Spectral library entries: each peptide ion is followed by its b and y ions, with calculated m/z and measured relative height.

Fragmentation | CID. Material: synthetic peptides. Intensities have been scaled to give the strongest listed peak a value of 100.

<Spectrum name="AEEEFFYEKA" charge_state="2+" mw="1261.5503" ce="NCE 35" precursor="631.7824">
<peak_mz>201.087 218.150 329.166 330.130 347.193 402.700 459.172 510.256 531.743 587.259 596.264 606.241 657.324 753.309 804.393 916.372 933.435 1045.415 1062.478 1173.510 1191.520</peak_mz>
<rel_int>29.74 20.13 10.96 20.67 22.35 1.07 42.97 80.71 16.70 28.27 11.43 54.25 60.30 100.00 66.06 31.81 48.75 89.21 95.46 3.78 0.58</rel_int>
<assignment>"b2" "y2" "y5²⁺" "b3" "y3" "y6²⁺" "b4" "y4" "y8²⁺" "b9²⁺" "y9²⁺" "b5" "y5" "b6" "y6" "b7" "y7" "b8" "y8" "b9" "y9"</assignment>
</Spectrum>

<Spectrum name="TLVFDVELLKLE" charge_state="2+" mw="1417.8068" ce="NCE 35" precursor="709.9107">
<peak_mz>215.139 261.145 314.207 389.239 461.276 502.324 553.311 576.303 579.842 602.845 615.408 636.384 659.387 675.371 744.450 804.414 843.519 917.498 958.546 1030.582 1105.614 1158.677 1204.682 1271.761 1317.766</peak_mz>
<rel_int>4.82 40.04 4.31 77.69 2.95 16.21 1.56 5.04 31.91 2.80 9.64 33.37 0.94 13.51 13.45 7.17 4.71 18.64 7.78 100.00 14.15 60.21 10.10 21.90 0.22</rel_int>
<assignment>"b2" "y2" "b3" "y3" "b4" "y4" "y9²⁺" "b5" "b10²⁺" "y10²⁺" "y5" "b11²⁺" "y11²⁺" "b6" "y6" "b7" "y7" "b8" "y8" "b9" "y9" "b10" "y10" "b11" "y11"</assignment>
</Spectrum>

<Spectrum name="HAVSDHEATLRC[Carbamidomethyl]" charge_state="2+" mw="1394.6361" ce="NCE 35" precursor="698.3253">
<peak_mz>209.103 308.172 324.148 335.150 388.670 395.204 424.188 443.714 448.234 474.712 501.227 510.231 531.254 544.743 549.281 594.277 609.305 620.318 629.796 647.290 749.361 776.332 847.369 886.420 948.417 1001.447 1061.501 1088.479 1187.547 1217.602 1258.584</peak_mz>
<rel_int>23.00 13.26 0.09 6.12 0.69 3.49 0.39 3.39 7.26 1.94 2.02 47.31 1.02 3.57 15.48 24.19 59.81 37.06 65.48 10.17 20.19 17.25 10.39 100.00 6.01 19.21 4.97 86.87 86.08 1.45 14.15</rel_int>
<assignment>"b2" "b3" "b6²⁺" "y2" "b7²⁺" "b4" "b8²⁺" "y7²⁺" "y3" "b9²⁺" "y8²⁺" "b5" "b10²⁺" "y9²⁺" "y4" "y10²⁺" "b11²⁺" "y5" "y11²⁺" "b6" "y6" "b7" "b8" "y7" "b9" "y8" "b10" "y9" "y10" "b11" "y11"</assignment>
</Spectrum>

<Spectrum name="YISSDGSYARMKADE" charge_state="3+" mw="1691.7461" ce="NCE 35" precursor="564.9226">
<peak_mz>231.613 263.087 277.155 297.134 334.124 364.187 375.184 410.703 451.219 462.219 492.234 564.261 593.260 616.274 621.775 623.267 665.291 680.322 708.807 715.840 749.361 765.349 773.354 820.398 873.362 944.400 983.461 1100.501 1127.515 1231.541</peak_mz>
<rel_int>0.12 0.23 7.46 0.07 0.18 0.74 0.09 0.16 0.45 0.22 0.32 0.10 0.14 0.14 1.45 0.18 3.99 0.15 100.00 0.39 0.18 3.25 0.78 0.12 0.04 0.04 0.08 0.01 0.04 0.01</rel_int>
<assignment>"y4²⁺" "y2" "b2" "y5²⁺" "y3" "b3" "y6²⁺" "y7²⁺" "b4" "y4" "y8²⁺" "y10²⁺" "y5" "b11²⁺" "y11²⁺" "b6" "y12²⁺" "b12²⁺" "y13²⁺" "b13²⁺" "y6" "y14²⁺" "b14²⁺" "y7" "b8" "b9" "y8" "b10" "y10" "b11"</assignment>
</Spectrum>

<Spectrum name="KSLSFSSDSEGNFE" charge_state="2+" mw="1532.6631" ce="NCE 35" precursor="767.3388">
<peak_mz>216.134 295.129 329.218 369.195 409.172 416.250 466.193 470.225 534.746 563.257 563.319 595.236 620.278 650.351 682.268 693.812 737.383 797.295 852.410 884.327 939.442 971.359 1068.484 1118.427 1125.506 1205.459 1239.549 1318.543 1386.617 1405.575</peak_mz>
<rel_int>0.12 21.59 4.08 0.43 2.27 5.98 6.05 0.51 0.82 31.05 31.05 5.64 10.96 18.41 9.67 100.00 15.32 6.11 20.46 10.91 13.39 27.37 33.79 10.42 10.07 11.27 44.58 2.04 4.35 0.21</rel_int>
<assignment>"b2" "y2" "b3" "b7²⁺" "y3" "b4" "y4" "b9²⁺" "b10²⁺" "b11²⁺" "b5" "y5" "b12²⁺" "b6" "y6" "b13²⁺" "b7" "y7" "b8" "y8" "b9" "y9" "b10" "y10" "b11" "y11" "b12" "y12" "b13" "y13"</assignment>
</Spectrum>

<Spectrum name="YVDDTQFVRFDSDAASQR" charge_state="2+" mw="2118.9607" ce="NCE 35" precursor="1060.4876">
<peak_mz>303.178 378.166 390.210 461.247 493.193 532.284 576.773 594.241 626.307 636.306 647.311 699.842 722.299 734.343 737.336 763.871 794.849 814.395 830.368 849.370 865.886 869.368 871.908 909.402 929.422 968.436 973.432 996.438 1124.537 1152.539 1251.608 1271.605 1386.632 1398.676 1473.664 1526.735 1588.691 1659.729 1730.766 1742.809 1817.798 1857.836 1945.856</peak_mz>
<rel_int>0.27 0.21 0.86 1.36 0.39 51.22 0.60 0.45 0.64 0.03 1.31 1.36 0.38 36.38 0.20 1.57 0.21 100.00 0.10 4.90 0.20 0.65 57.08 0.13 3.15 0.64 0.14 7.67 3.75 0.58 0.28 1.86 42.92 0.29 1.14 0.18 38.48 1.51 2.67 0.03 0.88 0.01 2.49</rel_int>
<assignment>"y2" "b3" "y3" "y4" "b4" "y5" "y10²⁺" "b5" "y11²⁺" "b10²⁺" "y6" "y12²⁺" "b6" "y7" "b12²⁺" "y13²⁺" "b13²⁺" "y14²⁺" "b14²⁺" "y8" "b15²⁺" "b7" "y15²⁺" "b16²⁺" "y16²⁺" "b8" "b17²⁺" "y9" "b9" "y10" "y11" "b10" "b11" "y12" "b12" "y13" "b13" "b14" "b15" "y15" "b16" "y16" "b17"</assignment>
</Spectrum>

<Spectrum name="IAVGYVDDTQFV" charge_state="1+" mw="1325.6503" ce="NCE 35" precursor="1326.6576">
<peak_mz>494.261 504.282 603.350 609.288 718.377 724.315 823.383 833.404 934.452 986.447 1043.468 1062.510 1142.536 1209.579 1213.573</peak_mz>
<rel_int>1.55 6.57 11.00 1.37 8.81 3.96 7.31 19.35 22.61 5.35 15.81 64.26 23.33 100.00 0.96</rel_int>
<assignment>"y4" "b5" "b6" "y5" "b7" "y6" "y7" "b8" "b9" "y8" "y9" "b10" "y10" "b11" "y11"</assignment>
</Spectrum>